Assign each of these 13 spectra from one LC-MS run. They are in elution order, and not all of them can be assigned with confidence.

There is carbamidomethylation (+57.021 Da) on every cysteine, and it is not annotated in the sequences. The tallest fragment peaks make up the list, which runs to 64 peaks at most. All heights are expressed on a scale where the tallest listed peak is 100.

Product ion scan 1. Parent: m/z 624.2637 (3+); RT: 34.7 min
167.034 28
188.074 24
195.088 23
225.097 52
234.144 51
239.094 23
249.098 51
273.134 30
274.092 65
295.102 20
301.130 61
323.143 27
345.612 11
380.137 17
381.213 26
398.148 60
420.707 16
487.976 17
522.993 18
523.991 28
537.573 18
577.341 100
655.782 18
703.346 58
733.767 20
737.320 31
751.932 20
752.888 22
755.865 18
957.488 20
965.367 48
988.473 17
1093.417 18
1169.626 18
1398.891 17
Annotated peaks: y2 (234.144), y3 (381.213), y6 (703.346), y7²⁺ (420.707), y10²⁺ (655.782), y11²⁺ (737.320), b3 (398.148), b3-H2O (380.137), internal GHQ (323.143)
Top candidate: MEHYYCFHGHQFSK
Confidence: probable, 90%
Mods: only the fixed ones | Precursor error: -1.2 ppm | Backbone bonds with an ion: 6 of 13 | Source protein: Hemopexin (hpxa, A0A1S3PQV6) | Protein's organism: Salmo salar | Specificity: one end was not made by the enzyme | Stretches of unproven order: M1-H3, Y5-F7, G9-Q11, S13-K14

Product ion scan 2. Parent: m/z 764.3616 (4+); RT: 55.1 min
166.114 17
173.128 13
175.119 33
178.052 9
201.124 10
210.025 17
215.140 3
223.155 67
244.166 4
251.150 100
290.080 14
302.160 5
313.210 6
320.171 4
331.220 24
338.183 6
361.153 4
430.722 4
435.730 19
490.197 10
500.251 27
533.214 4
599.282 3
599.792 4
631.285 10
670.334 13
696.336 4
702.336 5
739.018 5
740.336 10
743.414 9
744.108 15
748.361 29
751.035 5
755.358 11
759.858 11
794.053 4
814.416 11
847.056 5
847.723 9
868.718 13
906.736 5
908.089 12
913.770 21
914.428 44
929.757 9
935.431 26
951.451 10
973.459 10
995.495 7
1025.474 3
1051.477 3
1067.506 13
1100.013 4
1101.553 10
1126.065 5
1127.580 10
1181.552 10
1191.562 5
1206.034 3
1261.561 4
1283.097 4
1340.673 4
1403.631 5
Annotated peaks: y1 (175.119), y2 (331.220), y2²⁺ (166.114), y7²⁺ (435.730), y8²⁺ (500.251), y10 (1261.561), y10²⁺ (631.285), y19³⁺ (739.018), b2 (251.150), b3 (338.183), b6 (740.336), b9 (1067.506), b10 (1181.552), y2-H2O (313.210), y10-CH4SO²⁺ (599.282), b3-H2O (320.171), a2 (223.155), precursor-NH3⁴⁺ (759.858), internal LS-CO (173.128), internal LS (201.124), internal CE (290.080), internal SLC (361.153), internal SLCE (490.197)
Top candidate: HLSLCEVEVNVGSRPDM(+15.99)DEHLSSDRR via the M+1 peak
Confidence: probable, 90%
Mods: oxidation on M17 | Backbone bonds with an ion: 11 of 25 | Source protein: Uncharacterized protein isoform X1 (LOC106605344, A0A1S3RWS0) | Protein's organism: Salmo salar | Stretches of unproven order: H1-L2, L4-E6, E8-V9, V11-D16, M17-D18, H20-D24

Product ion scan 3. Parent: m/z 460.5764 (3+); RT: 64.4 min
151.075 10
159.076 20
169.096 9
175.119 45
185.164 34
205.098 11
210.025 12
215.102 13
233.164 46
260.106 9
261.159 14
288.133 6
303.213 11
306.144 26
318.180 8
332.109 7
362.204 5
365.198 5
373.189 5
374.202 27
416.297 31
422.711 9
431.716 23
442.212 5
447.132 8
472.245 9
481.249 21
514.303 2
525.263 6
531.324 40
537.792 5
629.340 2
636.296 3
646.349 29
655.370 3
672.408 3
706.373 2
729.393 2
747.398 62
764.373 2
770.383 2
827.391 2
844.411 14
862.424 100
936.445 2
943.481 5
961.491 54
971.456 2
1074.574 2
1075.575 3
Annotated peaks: y1 (175.119), y2 (303.213), y3 (416.297), y4 (531.324), y5 (646.349), y6 (747.398), y6²⁺ (374.202), y7 (862.424), y7²⁺ (431.716), y8 (961.491), y8²⁺ (481.249), y9 (1074.574), y9²⁺ (537.792), b2 (159.076), b3 (306.144), y6-H2O (729.393), y6-H2O²⁺ (365.198), y7-H2O (844.411), y7-H2O²⁺ (422.711), y8-H2O (943.481), y8-H2O²⁺ (472.245), b3-H2O (288.133), internal GF (205.098), internal VD (215.102), internal FI-CO (233.164), internal FI (261.159), internal GFI (318.180), internal DTD (332.109), internal DTDD (447.132), y9 iso1 (1075.575)
Top candidate: TGFIVDTDDLKR
Confidence: secure, 99%
Mods: none | Precursor error: -1.4 ppm | Backbone bonds with an ion: 10 of 11 | Specificity: one end was not made by the enzyme | Stretches of unproven order: T1-G2

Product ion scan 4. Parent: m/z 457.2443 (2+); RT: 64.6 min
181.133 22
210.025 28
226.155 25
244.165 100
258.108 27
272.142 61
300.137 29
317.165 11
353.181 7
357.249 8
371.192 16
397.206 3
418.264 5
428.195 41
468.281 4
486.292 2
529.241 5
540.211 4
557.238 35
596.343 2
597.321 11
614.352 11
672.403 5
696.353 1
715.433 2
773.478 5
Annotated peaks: y2 (244.165), y3 (357.249), y4 (486.292), y5 (614.352), b2 (300.137), b3 (428.195), b4 (557.238), y2-H2O (226.155), y4-H2O (468.281), y5-H2O (596.343), y5-NH3 (597.321), b4-NH3 (540.211), a2 (272.142), a4 (529.241), internal QE (258.108), internal LQE-H2O (353.181), internal LQE (371.192)
Top candidate: (+26.02)-CLQEIPK
Confidence: probable, 90%
Mods: an acetaldehyde adduct on the N-terminus | Precursor error: +0.2 ppm | Backbone bonds with an ion: 4 of 6 | Stretches of unproven order: C1-L2, P6-K7

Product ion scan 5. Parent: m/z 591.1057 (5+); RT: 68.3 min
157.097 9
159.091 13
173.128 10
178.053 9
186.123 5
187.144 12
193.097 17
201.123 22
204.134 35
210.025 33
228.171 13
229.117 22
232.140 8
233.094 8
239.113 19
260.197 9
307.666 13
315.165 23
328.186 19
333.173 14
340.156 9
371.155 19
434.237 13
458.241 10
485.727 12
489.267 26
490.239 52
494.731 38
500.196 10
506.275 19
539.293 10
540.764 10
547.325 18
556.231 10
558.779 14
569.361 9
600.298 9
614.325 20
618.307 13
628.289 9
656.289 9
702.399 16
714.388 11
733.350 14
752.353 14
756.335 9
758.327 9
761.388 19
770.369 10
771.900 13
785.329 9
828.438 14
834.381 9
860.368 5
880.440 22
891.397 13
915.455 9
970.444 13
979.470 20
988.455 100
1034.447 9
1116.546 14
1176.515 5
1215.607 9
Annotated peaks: y2 (204.134), y3 (333.173), y5 (489.267), y6 (618.307), y8 (834.381), y9 (891.397), y10 (988.455), y10²⁺ (494.731), y11 (1116.546), y11²⁺ (558.779), y12 (1215.607), y14²⁺ (714.388), y15²⁺ (771.900), y16²⁺ (828.438), b7 (770.369), y2-H2O (186.123), y3-H2O (315.165), y6-H2O (600.298), y10-H2O (970.444), y10-H2O²⁺ (485.727), b7-H2O (752.353), a2 (187.144), internal GV (157.097), internal ID-CO (201.123), internal VK (228.171), internal ID (229.117), internal TM (233.094), internal TH (239.113), internal DLV (328.186), internal PGTD (371.155), internal PGTDE (500.196)
Top candidate: LTTHTDTYTMKIDLVVKPGTDEGVEGK via the M+3 peak
Confidence: secure, 99%
Mods: none | Backbone bonds with an ion: 13 of 26 | Stretches of unproven order: L1-T7, Y8-K11, L14-V15, T20-D21, G23-V24, G26-K27

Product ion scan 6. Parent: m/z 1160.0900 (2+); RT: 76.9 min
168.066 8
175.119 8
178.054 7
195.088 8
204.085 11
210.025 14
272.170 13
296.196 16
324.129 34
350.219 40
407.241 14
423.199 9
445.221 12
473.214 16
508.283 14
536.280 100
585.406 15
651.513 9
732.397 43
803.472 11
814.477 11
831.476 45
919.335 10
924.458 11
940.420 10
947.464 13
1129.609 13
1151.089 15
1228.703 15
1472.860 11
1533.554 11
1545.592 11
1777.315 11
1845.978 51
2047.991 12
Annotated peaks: y1 (175.119), y5 (585.406), y7 (814.477), y10 (1129.609), y11 (1228.703), y16 (1845.978), b4 (473.214), a4 (445.221), precursor-NH3²⁺ (1151.089)
Top candidate: TFSHPNYDKVTVDNDIALLR via the M+1 peak
Confidence: probable, 90%
Mods: none | Backbone bonds with an ion: 6 of 19 | Source protein: Vitamin K-dependent protein C (proc, A0A1S3LUK3) | Protein's organism: Salmo salar | Stretches of unproven order: T1-H4, P5-K9, T11-D13, N14-D15, I16-L19

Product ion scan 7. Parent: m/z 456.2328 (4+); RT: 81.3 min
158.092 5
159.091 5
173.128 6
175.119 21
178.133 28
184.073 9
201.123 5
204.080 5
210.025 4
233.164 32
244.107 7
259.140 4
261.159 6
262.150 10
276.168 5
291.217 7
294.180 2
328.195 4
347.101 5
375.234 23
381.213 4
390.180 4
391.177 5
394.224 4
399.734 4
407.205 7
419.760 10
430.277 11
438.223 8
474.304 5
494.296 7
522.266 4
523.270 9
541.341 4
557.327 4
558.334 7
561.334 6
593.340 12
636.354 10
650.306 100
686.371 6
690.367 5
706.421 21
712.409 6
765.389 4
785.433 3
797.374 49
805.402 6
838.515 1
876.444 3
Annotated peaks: y1 (175.119), y2 (262.150), y3 (375.234), y4 (474.304), y5 (561.334), y7 (805.402), y8 (876.444), b5 (557.327), b6 (686.371), b7 (785.433), y1-NH3 (158.092), b5 iso1 (558.334)
Top candidate: KTLVDEVCADESVLSR via the M+1 peak
Confidence: secure, 99%
Mods: only the fixed ones | Backbone bonds with an ion: 10 of 15 | Stretches of unproven order: K1-D5, D10-E11

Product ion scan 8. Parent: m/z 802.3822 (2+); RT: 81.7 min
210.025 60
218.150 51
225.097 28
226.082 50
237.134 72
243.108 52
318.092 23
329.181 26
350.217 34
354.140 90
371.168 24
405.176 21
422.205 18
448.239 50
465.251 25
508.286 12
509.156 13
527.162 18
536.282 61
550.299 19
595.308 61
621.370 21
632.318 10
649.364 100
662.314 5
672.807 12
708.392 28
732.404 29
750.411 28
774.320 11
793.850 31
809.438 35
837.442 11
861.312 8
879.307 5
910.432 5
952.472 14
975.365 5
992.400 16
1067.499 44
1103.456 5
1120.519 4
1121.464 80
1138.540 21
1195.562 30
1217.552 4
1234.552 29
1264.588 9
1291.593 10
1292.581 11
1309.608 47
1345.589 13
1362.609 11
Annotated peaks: b2 (237.134), b3 (350.217), b4 (465.251), b5 (536.282), b6 (649.364), b7 (750.411), b8 (837.442), b9 (952.472), b10 (1067.499), b11 (1138.540), b12 (1195.562), b13 (1309.608), b7-H2O (732.404), b11-H2O (1120.519), b13-H2O (1291.593), b13-NH3 (1292.581), a5 (508.286), a6 (621.370), internal AGN (243.108), internal SDD (318.092)
Top candidate: VHLDAITSDDAGNIY
Confidence: secure, 99%
Mods: none | Precursor error: -1.7 ppm | Backbone bonds with an ion: 12 of 14 | Source protein: Hemopexin (hpxa, A0A1S3PQV6) | Protein's organism: Salmo salar | Specificity: one end was not made by the enzyme | Stretches of unproven order: V1-H2, I14-Y15

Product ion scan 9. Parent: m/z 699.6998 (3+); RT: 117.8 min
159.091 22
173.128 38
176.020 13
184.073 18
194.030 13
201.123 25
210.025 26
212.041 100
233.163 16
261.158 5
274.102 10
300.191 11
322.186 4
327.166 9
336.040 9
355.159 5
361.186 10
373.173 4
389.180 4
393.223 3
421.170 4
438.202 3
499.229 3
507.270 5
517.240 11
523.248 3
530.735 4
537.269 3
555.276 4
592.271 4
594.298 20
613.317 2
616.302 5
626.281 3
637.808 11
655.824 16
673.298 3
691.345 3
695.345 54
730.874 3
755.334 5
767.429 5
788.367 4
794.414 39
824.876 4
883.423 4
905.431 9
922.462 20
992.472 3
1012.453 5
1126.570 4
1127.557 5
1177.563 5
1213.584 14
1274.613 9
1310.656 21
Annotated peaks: y2 (322.186), y3 (393.223), y4 (507.270), y5 (594.298), y6 (695.345), y7 (794.414), y8 (922.462), y10 (1126.570), y11 (1213.584), y12 (1310.656), y12²⁺ (655.824), b3 (274.102), b4 (373.173), b4-H2O (355.159), b6-H2O (555.276), b8-H2O (767.429), internal VSL (300.191), internal PSGF (389.180), internal PSGFQ (517.240), internal PSGFQV (616.302)
Top candidate: GDTVSLVLPSGFQVTSNAFR via the M+2 peak
Confidence: secure, 99%
Mods: none | Backbone bonds with an ion: 12 of 19 | Source protein: Complement C1q-like protein 4 (LOC106566534, A0A1S3LGM9) | Protein's organism: Salmo salar | Stretches of unproven order: G1-T3, S5-L8, G11-F12, F19-R20

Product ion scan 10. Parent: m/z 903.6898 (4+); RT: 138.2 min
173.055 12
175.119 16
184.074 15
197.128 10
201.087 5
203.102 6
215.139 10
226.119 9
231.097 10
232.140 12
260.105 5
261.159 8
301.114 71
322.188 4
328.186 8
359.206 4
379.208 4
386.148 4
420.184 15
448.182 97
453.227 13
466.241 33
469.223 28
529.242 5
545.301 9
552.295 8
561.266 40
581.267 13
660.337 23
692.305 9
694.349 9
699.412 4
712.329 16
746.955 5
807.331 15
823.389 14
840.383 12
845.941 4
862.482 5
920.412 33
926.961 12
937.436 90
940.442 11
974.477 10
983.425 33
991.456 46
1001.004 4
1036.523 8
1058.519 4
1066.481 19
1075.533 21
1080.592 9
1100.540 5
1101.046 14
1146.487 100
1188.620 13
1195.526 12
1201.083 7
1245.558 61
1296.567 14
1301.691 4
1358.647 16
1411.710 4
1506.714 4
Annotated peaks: y1 (175.119), y2 (322.188), y3 (453.227), y4 (552.295), y5 (712.329), y6 (840.383), y7 (937.436), y7²⁺ (469.223), y8 (1066.481), y9 (1195.526), y10 (1296.567), b4 (529.242), b5 (692.305), b6 (807.331), b7 (920.412), b8 (991.456), b15²⁺ (926.961), b18²⁺ (1100.540), b12-H2O (1411.710), internal PQC (386.148), b18²⁺ iso1 (1101.046)
Top candidate: YIDHYDIAPNKVFLYFAEITEEPQCVMFR via the M+3 peak
Confidence: probable, 95%
Next best: YIDHYDIAPN(+0.98)KVFLYFAEITEEPQCVMFR via the M+2 peak [outside chance, 5%]
Mods: only the fixed ones | Backbone bonds with an ion: 17 of 28 | Source protein: Complement C4-B (LOC106581002, A0A1S3NRS7) | Protein's organism: Salmo salar | Stretches of unproven order: Y1-H4, P9-Y15, F16-E18

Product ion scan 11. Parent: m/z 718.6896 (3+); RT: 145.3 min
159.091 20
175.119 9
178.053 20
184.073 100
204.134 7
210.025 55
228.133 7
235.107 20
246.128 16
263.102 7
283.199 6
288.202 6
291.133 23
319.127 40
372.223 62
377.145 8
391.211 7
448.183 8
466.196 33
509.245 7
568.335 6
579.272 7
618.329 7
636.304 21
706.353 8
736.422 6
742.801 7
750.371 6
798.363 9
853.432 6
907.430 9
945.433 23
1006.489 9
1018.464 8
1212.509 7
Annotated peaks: y2 (204.134), y4 (372.223), y8 (907.430), b2 (319.127), b3 (466.196), b4 (579.272), b5 (636.304), b8 (1006.489), y9-NH3 (1018.464), y9-H2O²⁺ (509.245), b3-H2O (448.183), a2 (291.133), internal YA (235.107), immonium W (159.091)
Top candidate: (+26.02)-EYFIGIQEIQWDYAPAGK
Confidence: uncertain, 40%

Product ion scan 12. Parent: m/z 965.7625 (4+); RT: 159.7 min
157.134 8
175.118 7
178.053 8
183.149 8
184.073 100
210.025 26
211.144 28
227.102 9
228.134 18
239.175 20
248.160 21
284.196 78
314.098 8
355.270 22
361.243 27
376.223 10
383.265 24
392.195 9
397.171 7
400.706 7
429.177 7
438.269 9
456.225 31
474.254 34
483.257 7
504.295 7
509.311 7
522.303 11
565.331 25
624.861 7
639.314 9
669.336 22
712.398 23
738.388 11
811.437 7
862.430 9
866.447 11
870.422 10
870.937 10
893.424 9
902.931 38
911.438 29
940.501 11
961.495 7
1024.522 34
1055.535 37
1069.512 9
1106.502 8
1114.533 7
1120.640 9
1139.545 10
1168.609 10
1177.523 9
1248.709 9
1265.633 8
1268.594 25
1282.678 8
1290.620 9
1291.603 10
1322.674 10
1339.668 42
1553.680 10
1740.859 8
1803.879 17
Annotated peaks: y4 (474.254), y9 (1106.502), y10 (1177.523), y11 (1290.620), y16 (1803.879), y23³⁺ (870.422), b3 (284.196), b4 (383.265), b8 (811.437), b11 (1120.640), b12 (1248.709), y16-H2O²⁺ (893.424), a2 (157.134), a4 (355.270), internal LVY (376.223), internal PEMA (429.177), internal PLVQ (438.269), internal PEMAPL (639.314)
Top candidate: LAVVPEMAPLVQVLVYSMLPSETVIAHSM(+15.99)NFPTEK via the M+3 peak
Confidence: probable, 85%
Mods: oxidation on M29 | Backbone bonds with an ion: 10 of 34 | Source protein: Alpha-2-macroglobulin isoform X1 (LOC106612536, A0ABM3FAW8) | Protein's organism: Salmo salar | Stretches of unproven order: L1-V3, P5-A8, P9-V11, V13-L19, P20-V24, H27-F31, P32-K35

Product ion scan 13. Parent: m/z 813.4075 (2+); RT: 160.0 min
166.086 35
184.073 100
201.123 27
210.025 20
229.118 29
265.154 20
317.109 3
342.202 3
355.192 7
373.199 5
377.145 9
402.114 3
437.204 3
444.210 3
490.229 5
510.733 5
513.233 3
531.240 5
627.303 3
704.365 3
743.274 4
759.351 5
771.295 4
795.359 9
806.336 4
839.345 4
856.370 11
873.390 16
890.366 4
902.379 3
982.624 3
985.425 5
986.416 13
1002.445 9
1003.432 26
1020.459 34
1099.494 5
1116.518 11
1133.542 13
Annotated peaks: y1 (166.086), y2 (265.154), b4 (444.210), b5 (531.240), b7 (759.351), b8 (873.390), b9 (1020.459), b10 (1133.542), b5-H2O (513.233), b6-NH3 (627.303), b8-NH3 (856.370), b9-H2O (1002.445), b9-NH3 (1003.432), b10-NH3 (1116.518), internal SL (201.123), internal LD (229.118), internal DNS (317.109), internal LVE (342.202), internal DNF (377.145), internal LDNF (490.229)
Top candidate: LTDNSLDNFLVEVF
Confidence: secure, 99%
Mods: none | Precursor error: +1.2 ppm | Backbone bonds with an ion: 8 of 13 | Source protein: Inter-alpha-trypsin inhibitor heavy chain H3 (LOC106565822, A0A1S3LD30) | Protein's organism: Salmo salar | Specificity: one end was not made by the enzyme | Stretches of unproven order: L1-N4, L6-D7, V11-E12

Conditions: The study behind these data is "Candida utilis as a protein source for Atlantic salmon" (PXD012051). Sample origin: Salmo salar. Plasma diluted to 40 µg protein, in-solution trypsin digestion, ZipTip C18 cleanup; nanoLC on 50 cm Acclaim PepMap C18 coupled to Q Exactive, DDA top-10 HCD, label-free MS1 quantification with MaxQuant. Experimental condition: material: blood plasma. Proteins were cut into peptides with trypsin. MS instrument: Q Exactive.